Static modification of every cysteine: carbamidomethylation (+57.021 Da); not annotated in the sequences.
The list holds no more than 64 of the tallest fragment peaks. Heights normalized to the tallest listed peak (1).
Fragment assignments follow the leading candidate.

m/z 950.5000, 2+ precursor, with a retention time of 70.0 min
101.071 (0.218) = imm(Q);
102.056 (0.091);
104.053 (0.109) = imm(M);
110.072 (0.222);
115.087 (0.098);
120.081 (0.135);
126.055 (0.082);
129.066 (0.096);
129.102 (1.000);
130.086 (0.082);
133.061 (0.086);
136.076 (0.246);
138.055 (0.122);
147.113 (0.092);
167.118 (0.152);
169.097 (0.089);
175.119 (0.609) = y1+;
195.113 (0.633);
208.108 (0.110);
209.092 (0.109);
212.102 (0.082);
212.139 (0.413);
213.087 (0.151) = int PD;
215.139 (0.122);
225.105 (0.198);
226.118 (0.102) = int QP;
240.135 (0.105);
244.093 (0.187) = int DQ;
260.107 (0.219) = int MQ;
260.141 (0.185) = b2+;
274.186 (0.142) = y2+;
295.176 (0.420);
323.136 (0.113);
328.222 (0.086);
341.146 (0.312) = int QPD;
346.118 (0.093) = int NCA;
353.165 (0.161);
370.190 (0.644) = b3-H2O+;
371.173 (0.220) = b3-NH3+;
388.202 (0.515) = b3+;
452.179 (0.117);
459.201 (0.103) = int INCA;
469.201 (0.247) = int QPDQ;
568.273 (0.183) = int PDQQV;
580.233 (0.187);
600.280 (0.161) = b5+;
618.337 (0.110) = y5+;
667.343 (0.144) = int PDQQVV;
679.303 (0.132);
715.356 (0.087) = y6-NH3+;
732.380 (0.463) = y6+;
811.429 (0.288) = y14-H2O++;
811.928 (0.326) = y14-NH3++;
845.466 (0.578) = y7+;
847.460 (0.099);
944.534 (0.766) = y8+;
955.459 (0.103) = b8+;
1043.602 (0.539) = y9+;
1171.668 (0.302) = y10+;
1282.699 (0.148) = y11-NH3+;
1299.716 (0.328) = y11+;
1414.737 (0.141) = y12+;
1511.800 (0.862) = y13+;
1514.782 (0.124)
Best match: KMQPDQQVVINCAIVR as its M+1 isotope
Conf.: 90%
Runners-up: nothing close
Backbone bonds with an ion: 12 of 15
Order not fixed by the main ion series: K1-M2, C12-I14

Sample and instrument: The analysed material came from Homo sapiens. Digest: trypsin. Fragmentation used: HCD.